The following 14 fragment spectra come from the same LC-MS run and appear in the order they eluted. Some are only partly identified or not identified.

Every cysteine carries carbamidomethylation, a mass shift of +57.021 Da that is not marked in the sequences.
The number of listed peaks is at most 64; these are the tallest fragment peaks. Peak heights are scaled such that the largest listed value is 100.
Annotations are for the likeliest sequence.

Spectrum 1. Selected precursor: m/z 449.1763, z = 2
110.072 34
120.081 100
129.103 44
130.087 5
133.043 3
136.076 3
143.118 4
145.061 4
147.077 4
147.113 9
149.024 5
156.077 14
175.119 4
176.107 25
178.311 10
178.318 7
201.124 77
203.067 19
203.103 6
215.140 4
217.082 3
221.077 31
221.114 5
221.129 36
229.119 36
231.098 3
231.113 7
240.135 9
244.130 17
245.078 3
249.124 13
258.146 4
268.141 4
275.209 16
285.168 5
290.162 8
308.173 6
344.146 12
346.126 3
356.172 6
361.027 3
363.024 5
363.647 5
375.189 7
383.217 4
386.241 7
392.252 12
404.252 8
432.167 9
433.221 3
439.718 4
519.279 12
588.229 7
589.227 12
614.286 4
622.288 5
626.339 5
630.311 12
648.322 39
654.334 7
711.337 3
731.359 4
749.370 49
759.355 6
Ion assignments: none made
Leading candidate: not identified

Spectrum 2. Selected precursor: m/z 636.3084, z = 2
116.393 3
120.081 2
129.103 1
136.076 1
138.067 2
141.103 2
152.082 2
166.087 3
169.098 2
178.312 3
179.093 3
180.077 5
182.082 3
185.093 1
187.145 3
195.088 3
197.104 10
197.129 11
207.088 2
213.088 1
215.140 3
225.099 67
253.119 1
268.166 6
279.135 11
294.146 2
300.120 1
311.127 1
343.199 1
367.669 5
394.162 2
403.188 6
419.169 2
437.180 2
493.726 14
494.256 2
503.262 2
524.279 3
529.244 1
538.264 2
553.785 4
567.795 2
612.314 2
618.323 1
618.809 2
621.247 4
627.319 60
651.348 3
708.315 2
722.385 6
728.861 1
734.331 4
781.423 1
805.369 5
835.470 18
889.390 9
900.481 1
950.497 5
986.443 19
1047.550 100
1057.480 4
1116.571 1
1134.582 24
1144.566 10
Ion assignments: 182.082 y1 +Y; 253.119 y2 +A; 503.262 y4 +HL; 889.390 y7 +PEC; 986.443 y8 +P; 493.726 y8^2; 1057.480 y9 +A; 529.244 y9^2; 215.140 b2 +LT; 197.129 b2-H2O; 268.166 b3-H2O; 187.145 a2; 136.076 imm Y
Leading candidate: LTAPPECHLAY 99%
Molecular formula: C57H86N14O17S
Precursor mass error: +0.5 ppm
Cleavages seen: 6 of 10
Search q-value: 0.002

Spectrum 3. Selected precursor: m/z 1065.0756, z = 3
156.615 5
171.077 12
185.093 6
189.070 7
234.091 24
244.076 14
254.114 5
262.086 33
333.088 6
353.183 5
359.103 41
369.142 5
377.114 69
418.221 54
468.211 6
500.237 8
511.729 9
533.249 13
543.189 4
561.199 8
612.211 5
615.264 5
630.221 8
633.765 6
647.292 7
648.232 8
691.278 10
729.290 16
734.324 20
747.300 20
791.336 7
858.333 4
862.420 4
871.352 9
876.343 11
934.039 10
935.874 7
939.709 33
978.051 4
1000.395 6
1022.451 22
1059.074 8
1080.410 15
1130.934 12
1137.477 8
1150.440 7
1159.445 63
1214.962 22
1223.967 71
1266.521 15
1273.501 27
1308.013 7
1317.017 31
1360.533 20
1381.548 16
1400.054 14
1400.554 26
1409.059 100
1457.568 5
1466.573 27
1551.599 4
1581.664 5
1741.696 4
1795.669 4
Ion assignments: 418.221 y3 +GRW; 533.249 y4 +N[+0.9840]; 647.292 y5 +N; 734.324 y6 +S; 862.420 y7 +K; 1022.451 y8 +C; 511.729 y8^2; 1137.477 y9 +D; 1266.521 y10 +E; 633.765 y10^2; 1381.548 y11 +D; 691.278 y11^2; 1581.664 y13 +SI; 791.336 y13^2; 1741.696 y14 +C; 871.352 y14^2; 935.874 y15^2 +E; 1000.395 y16^2 +E; 1080.410 y17^2 +C; 1130.934 y18^2 +T; 1159.445 y19^2 +G; 1223.967 y20^2 +E; 1273.501 y21^2 +V; 1317.017 y22^2 +S; 1360.533 y23^2 +S; 1409.059 y24^2 +P; 939.709 y24^3; 1466.573 y25^2 +D; 978.051 y25^3; 262.086 b2 +CT; 377.114 b3 +D; 561.199 b5 +PS; 648.232 b6 +S; 747.300 b7 +V; 876.343 b8 +E; 1150.440 y19-H2O^2; 1214.962 y20-H2O^2; 1308.013 y22-H2O^2; 1400.054 y24-H2O^2; 1400.554 y24-NH3^2; 1457.568 y25-H2O^2; 244.076 b2-H2O; 359.103 b3-H2O; 543.189 b5-H2O; 630.221 b6-H2O; 729.290 b7-H2O; 858.333 b8-H2O; 234.091 a2; 1059.074 p-H2O^3; 185.093 internal PS; 500.237 internal PSSVE
Leading candidate: CTDPSSVEGTCEECSIDEDCKSNN[+0.9840]GRW 99%
Molecular formula: C123H189N37O55S4
Precursor mass error: +1.2 ppm
Cleavages seen: 22 of 26
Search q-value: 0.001

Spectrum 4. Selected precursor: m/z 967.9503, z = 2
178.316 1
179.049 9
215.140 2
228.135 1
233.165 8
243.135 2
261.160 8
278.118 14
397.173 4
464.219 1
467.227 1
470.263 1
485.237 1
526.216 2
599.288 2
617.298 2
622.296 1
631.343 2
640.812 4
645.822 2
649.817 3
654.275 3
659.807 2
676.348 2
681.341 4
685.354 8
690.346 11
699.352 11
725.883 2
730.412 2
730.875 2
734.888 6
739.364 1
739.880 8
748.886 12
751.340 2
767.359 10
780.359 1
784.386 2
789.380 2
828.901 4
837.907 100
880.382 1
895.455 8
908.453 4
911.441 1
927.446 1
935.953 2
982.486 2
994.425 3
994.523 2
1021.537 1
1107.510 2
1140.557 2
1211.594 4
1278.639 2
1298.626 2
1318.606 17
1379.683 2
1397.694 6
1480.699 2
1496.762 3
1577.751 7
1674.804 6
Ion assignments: 622.296 y5; 751.340 y6 +E; 880.382 y7 +E; 994.425 y8 +N; 1107.510 y9 +L; 1318.606 y11 +PN; 659.807 y11^2; 243.135 b2 +EI; 470.263 b4 +LN; 617.298 b5 +M[+15.9949]; 599.288 b5-H2O; 215.140 a2; 935.953 p-CH4SO^2
Leading candidate: EILNM[+15.9949]PNLNEEQRN[+0.9840]GF 85%
Molecular formula: C81H127N23O30S
Precursor mass error: +1.1 ppm
Cleavages seen: 8 of 15
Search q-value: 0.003

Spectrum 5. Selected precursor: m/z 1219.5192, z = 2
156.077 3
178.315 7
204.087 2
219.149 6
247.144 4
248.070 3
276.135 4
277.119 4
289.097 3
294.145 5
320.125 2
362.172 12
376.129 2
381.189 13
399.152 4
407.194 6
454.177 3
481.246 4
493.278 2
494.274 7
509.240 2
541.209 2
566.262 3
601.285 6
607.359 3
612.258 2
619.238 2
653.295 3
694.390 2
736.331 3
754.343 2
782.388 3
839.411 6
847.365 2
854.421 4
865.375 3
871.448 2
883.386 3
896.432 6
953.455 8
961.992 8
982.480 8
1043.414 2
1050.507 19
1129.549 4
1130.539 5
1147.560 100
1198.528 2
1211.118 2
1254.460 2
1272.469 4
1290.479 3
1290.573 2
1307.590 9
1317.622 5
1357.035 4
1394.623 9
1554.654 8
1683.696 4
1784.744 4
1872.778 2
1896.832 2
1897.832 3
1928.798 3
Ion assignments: 294.145 y2 +QF; 454.177 y3 +C; 541.209 y4 +S; 782.388 y6 +KI; 839.411 y7 +G; 896.432 y8 +G; 953.455 y9 +G; 1050.507 y10 +P; 1147.560 y11 +P; 1307.590 y12 +C; 1394.623 y13 +S; 1554.654 y14 +C; 1683.696 y15 +E; 1784.744 y16 +T; 1928.798 y18 +GS; 247.144 b2 +FV; 362.172 b3 +D; 509.240 b4 +F; 566.262 b5 +G; 653.295 b6 +S; 754.343 b7 +T; 883.386 b8 +E; 1043.414 b9 +C; 1290.479 b11 +SC; 1896.832 b18; 276.135 y2-H2O; 277.119 y2-NH3; 1129.549 y11-H2O; 1130.539 y11-NH3; 1290.573 y12-NH3; 736.331 b7-H2O; 865.375 b8-H2O; 1272.469 b11-H2O; 219.149 a2; 481.246 a4; 248.070 internal CS; 289.097 internal CQ; 320.125 internal DFG; 376.129 internal SCQ; 494.274 internal PPGGGK; 1897.832 b18 M+1
Leading candidate: FVDFGSTECSCPPGGGKISCQF selected as M+1 99%
Molecular formula: C104H153N27O35S3
Cleavages seen: 18 of 21
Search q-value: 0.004

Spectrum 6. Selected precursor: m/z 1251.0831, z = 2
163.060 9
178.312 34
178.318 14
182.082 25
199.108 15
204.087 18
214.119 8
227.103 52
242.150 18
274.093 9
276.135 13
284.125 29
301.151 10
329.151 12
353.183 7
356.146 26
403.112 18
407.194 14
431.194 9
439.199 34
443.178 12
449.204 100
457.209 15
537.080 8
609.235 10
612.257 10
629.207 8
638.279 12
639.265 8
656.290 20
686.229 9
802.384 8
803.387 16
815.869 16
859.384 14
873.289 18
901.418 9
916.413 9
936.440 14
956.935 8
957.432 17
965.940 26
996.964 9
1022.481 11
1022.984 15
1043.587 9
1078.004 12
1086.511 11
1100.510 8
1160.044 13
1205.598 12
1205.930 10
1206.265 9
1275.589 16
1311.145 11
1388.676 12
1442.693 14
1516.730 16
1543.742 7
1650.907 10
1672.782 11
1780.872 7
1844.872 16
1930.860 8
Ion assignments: 182.082 y1 +Y; 329.151 y2 +F; 457.209 y3 +Q; 1844.872 y15; 1100.510 y18^2 +PEE; 214.119 b2 +VN; 301.151 b3 +S; 656.290 b6 +PEE; 1442.693 b13; 1543.742 b14 +T; 1672.782 b15 +E; 901.418 b16^2 +E; 1930.860 b17 +E; 965.940 b17^2; 1022.481 b18^2 +I; 1086.511 b19^2 +Q; 1160.044 b20^2 +F; 439.199 y3-H2O; 1780.872 y15-CH4SO; 284.125 b3-NH3; 638.279 b6-H2O; 639.265 b6-NH3; 936.440 b9-NH3; 956.935 b17-H2O^2; 1078.004 b19-NH3^2; 356.146 internal PEE; 443.178 internal SPEE; 957.432 b17-H2O^2 M+1; 1022.984 b18^2 M+1
Leading candidate: VNSPEEPSLSRM[+15.9949]VTEEEIQFY selected as M+1 95%
Molecular formula: C108H166N26O40S
Cleavages seen: 11 of 20
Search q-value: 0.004

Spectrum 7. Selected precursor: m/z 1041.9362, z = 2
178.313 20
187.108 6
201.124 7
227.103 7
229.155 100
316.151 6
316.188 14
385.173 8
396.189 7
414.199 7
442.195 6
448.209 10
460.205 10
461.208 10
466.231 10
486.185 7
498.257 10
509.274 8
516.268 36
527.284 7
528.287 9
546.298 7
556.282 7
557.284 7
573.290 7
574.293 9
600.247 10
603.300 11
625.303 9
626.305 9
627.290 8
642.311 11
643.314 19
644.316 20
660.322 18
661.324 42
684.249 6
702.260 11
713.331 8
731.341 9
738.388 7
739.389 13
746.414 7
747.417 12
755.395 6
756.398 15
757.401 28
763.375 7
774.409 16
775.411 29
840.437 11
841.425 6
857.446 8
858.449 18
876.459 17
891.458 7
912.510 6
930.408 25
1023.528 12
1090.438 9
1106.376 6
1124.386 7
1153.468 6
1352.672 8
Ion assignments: 229.155 y2 +PL; 316.188 y3 +S; 930.408 y9; 1090.438 y10 +C; 187.108 b2 +SV; 731.341 b7; 1153.468 b10 +FDC; 600.247 b6-H2O; 713.331 b7-H2O; 486.185 internal PN[+0.9840]GTD
Leading candidate: SVVCDGIFDCPN[+0.9840]GTDESPL 85%
Molecular formula: C86H131N21O35S2
Precursor mass error: +1.0 ppm
Cleavages seen: 6 of 18
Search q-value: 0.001

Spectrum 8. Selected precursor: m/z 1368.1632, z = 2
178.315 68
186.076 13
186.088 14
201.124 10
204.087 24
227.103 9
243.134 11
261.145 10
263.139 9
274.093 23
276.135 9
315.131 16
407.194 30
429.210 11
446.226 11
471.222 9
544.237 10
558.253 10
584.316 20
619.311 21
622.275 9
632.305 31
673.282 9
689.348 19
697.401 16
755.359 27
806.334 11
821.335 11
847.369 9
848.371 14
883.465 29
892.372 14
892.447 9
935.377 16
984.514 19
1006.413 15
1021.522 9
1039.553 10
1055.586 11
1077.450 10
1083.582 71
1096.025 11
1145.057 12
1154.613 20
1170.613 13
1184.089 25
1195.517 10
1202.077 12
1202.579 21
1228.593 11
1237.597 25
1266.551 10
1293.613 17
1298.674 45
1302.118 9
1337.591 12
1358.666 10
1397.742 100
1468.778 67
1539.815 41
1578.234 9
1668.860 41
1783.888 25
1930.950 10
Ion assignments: 261.145 y2 +EL; 446.226 y4 +NA; 689.348 y7 +SGV; 1195.517 y11; 1266.551 y12 +A; 1337.591 y13 +A; 584.316 b5; 697.401 b6 +L; 883.465 b8 +GE; 984.514 b9 +T; 1083.582 b10 +V; 1170.613 b11 +S; 1298.674 b12 +Q; 1397.742 b13 +V; 1468.778 b14 +A; 1539.815 b15 +A; 1668.860 b16 +E; 1783.888 b17 +D; 892.447 b17^2; 1930.950 b18 +F; 1145.057 b22^2; 1202.077 b23^2 +N; 1237.597 b24^2 +A; 1302.118 b25^2 +E; 243.134 y2-H2O; 1228.593 b24-H2O^2; 1293.613 b25-NH3^2; 1055.586 a10; 1358.666 p-H2O^2; 186.088 internal NA; 201.124 internal TV; 315.131 internal NAE; 1202.579 b23^2 M+1
Leading candidate: TPQTRLGETVSQVAAEDFDSGVNAEL selected as M+1 99%
Molecular formula: C115H184N32O45
Cleavages seen: 18 of 25
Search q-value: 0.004

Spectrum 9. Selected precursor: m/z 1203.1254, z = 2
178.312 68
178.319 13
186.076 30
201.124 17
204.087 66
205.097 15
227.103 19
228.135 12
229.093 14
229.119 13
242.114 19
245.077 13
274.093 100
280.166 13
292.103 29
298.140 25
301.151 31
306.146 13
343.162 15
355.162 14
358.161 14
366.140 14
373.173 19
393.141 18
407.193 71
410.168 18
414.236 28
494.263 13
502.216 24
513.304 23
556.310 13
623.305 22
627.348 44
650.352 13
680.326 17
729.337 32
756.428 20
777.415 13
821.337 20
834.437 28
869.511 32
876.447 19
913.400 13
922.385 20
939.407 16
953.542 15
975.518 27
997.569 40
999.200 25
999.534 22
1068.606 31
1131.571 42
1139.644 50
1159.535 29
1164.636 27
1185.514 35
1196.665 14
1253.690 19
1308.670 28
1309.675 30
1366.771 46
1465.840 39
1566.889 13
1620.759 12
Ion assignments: 410.168 y3 +NNY; 939.407 y8; 301.151 b3 +TAQ; 414.236 b4 +I; 513.304 b5 +V; 756.428 b7 +KD; 869.511 b8 +I; 997.569 b9 +Q; 1068.606 b10 +A; 1139.644 b11 +A; 1196.665 b12 +G; 1253.690 b13 +G; 627.348 b13^2; 1366.771 b14 +I; 1465.840 b15 +V; 1566.889 b16 +T; 393.141 y3-NH3; 821.337 y7-NH3; 922.385 y8-NH3; 228.135 internal GGI; 343.162 internal DLN; 358.161 internal EDL
Leading candidate: TAQIVKDIQAAGGIVTAEDLNNY selected as M+1 99%
Molecular formula: C104H170N28O37
Cleavages seen: 14 of 22
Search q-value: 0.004

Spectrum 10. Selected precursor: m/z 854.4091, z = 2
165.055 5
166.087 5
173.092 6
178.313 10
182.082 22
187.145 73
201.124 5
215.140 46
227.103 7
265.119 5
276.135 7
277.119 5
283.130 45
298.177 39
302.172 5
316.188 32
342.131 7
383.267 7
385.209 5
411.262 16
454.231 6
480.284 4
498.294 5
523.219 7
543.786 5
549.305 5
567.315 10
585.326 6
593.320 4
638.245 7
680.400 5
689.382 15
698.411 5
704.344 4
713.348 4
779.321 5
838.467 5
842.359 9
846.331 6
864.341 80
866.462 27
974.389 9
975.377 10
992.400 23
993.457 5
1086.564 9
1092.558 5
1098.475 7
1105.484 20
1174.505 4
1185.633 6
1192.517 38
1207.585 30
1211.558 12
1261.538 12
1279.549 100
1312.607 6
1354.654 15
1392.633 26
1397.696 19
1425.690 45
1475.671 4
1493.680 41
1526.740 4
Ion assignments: 182.082 y1 +Y; 283.130 y2 +T; 638.245 y5 +D[+21.9819]FA; 864.341 y7 +PE; 992.400 y8 +Q; 1105.484 y9 +L; 1192.517 y10 +S; 1279.549 y11 +S; 1392.633 y12 +I; 1493.680 y13 +T; 215.140 b2 +TL; 316.188 b3 +T; 1207.585 b11; 1354.654 b12 +F; 1425.690 b13 +A; 1526.740 b14 +T; 265.119 y2-H2O; 846.331 y7-H2O; 974.389 y8-H2O; 975.377 y8-NH3; 1174.505 y10-H2O; 1261.538 y11-H2O; 1475.671 y13-H2O; 298.177 b3-H2O; 411.262 b4-H2O; 498.294 b5-H2O; 585.326 b6-H2O; 698.411 b7-H2O; 187.145 a2; 1397.696 a13; 173.092 internal AT; 201.124 internal IS; 227.103 internal PE; 302.172 internal TIS
Leading candidate: TLTISSLQPEDFATY with a sodium ion in place of a proton (+21.982 Da) (unlocalised) 90%

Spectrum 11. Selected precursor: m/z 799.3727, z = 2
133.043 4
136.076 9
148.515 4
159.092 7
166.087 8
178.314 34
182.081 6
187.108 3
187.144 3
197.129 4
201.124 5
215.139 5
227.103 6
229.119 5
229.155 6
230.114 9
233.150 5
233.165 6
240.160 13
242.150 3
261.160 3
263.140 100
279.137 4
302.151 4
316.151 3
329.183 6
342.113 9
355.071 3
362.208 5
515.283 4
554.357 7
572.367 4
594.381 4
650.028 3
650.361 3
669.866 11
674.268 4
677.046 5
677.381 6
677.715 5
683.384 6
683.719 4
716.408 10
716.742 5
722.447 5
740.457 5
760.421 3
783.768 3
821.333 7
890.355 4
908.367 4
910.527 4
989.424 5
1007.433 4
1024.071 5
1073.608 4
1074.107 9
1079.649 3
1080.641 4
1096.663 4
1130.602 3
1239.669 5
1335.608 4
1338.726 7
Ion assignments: 166.087 y1 +F; 263.140 y2 +P; 362.208 y3 +V; 316.151 b3 +SDI; 674.268 b6 +QDN[+0.9840]; 821.333 b7 +F; 908.367 b8 +S; 1007.433 b9 +V; 1335.608 b12 +TQV; 890.355 b8-H2O; 989.424 b9-H2O; 329.183 internal VTQ
Leading candidate: SDIQDN[+0.9840]FSVTQVPF 90%; else SDIQ[+0.9840]DNFSVTQVPF 10%
Molecular formula: C71H104N16O26
Precursor mass error: +0.0 ppm
Cleavages seen: 8 of 13
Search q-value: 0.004

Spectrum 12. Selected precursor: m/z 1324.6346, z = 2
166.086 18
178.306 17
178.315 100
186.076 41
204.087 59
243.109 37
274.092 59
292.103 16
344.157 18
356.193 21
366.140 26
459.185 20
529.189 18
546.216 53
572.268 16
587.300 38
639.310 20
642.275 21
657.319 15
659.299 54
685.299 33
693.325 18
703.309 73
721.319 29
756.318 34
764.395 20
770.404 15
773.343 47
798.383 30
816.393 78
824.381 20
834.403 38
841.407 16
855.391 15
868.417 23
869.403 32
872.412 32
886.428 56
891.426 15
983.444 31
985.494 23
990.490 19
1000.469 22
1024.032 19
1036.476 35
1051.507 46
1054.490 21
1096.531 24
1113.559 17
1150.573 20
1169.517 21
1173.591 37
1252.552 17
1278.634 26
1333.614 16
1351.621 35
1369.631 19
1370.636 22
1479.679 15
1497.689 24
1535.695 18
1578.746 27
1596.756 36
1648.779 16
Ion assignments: 166.086 y1 +F; 824.381 y7; 1051.507 y10 +GGI; 1150.573 y11 +V; 1278.634 y12 +Q; 721.319 b8; 834.403 b9 +L; 891.426 b10 +G; 1054.490 b11 +Y; 1169.517 b12 +D; 1369.631 b14 +TV; 1497.689 b15 +Q; 1596.756 b16 +V; 657.319 b8-CH4SO; 703.309 b8-H2O; 770.404 b9-CH4SO; 816.393 b9-H2O; 990.490 b11-CH4SO; 1036.476 b11-H2O; 1252.552 b13-H2O; 1351.621 b14-H2O; 1479.679 b15-H2O; 1578.746 b16-H2O; 693.325 a8; 344.157 internal TNQ; 356.193 internal NQI; 459.185 internal DTNQ; 1370.636 b14 M+1
Leading candidate: GTGSM[+15.9949]TGILGYDTVQVGGISDTNQIF selected as M+1 90%
Molecular formula: C113H179N29O42S
Cleavages seen: 10 of 25
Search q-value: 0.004

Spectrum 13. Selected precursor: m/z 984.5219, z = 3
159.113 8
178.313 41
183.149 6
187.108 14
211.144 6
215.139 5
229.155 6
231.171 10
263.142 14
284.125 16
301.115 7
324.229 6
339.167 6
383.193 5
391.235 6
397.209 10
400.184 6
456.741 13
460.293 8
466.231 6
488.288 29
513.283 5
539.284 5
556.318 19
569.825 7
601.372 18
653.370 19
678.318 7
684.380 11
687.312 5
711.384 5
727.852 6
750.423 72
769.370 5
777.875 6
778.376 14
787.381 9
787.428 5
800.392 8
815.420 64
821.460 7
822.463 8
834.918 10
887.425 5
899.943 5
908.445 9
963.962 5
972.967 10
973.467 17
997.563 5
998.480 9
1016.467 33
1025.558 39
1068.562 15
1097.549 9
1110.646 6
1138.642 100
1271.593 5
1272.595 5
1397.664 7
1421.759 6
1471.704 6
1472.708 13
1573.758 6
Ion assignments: 231.171 y2 +VL; 684.380 b7; 815.420 b8 +M; 456.741 b9^2 +P; 1025.558 b10 +I; 513.283 b10^2; 1138.642 b11 +L; 569.825 b11^2; 1421.759 b14 +PAN[+0.9840]; 711.384 b14^2; 1068.562 b21^2; 787.428 a8; 997.563 a10; 1110.646 a11; 284.125 internal PAN[+0.9840]; 301.115 internal GQD; 324.229 internal PIL; 397.209 internal LPAN[+0.9840]; 400.184 internal VGQD
Leading candidate: RLAQGSAMPILPAN[+0.9840]LSVETNAVGQDVSVL 85%
Molecular formula: C127H215N35O43S
Precursor mass error: +0.2 ppm
Cleavages seen: 8 of 28
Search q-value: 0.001

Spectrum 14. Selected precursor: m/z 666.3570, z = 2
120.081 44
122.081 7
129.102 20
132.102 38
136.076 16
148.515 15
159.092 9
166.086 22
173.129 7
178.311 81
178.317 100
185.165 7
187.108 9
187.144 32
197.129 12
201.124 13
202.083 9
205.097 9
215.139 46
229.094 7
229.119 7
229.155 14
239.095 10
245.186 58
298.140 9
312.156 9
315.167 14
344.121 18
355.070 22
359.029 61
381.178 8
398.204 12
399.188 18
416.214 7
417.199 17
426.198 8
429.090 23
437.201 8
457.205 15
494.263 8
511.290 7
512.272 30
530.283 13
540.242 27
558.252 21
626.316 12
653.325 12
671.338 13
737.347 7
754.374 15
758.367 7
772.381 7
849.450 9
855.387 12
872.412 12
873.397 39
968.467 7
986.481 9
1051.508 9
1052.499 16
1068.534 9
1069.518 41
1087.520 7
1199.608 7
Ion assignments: 132.102 y1 +L; 245.186 y2 +L; 202.083 b2 +NS; 315.167 b3 +L; 416.214 b4 +T; 758.367 b7 +INN[+0.9840]; 873.397 b8 +D; 986.481 b9 +I; 1087.520 b10 +T; 298.140 b3-NH3; 398.204 b4-H2O; 399.188 b4-NH3; 511.290 b5-H2O; 512.272 b5-NH3; 626.316 b6-NH3; 855.387 b8-H2O; 968.467 b9-H2O; 1069.518 b10-H2O
Leading candidate: NSLTINN[+0.9840]DITLL 70%; else NSLTIN[+0.9840]NDITLL 25%

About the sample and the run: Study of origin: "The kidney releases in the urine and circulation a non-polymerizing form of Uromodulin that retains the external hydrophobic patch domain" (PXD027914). The sample was prepared from Homo sapiens. The sample: method: Orbitrap Fusion Lumos, chymotrypsin digest, EThcD. The enzyme used for digestion was chymotrypsin. Frag. method: HCD.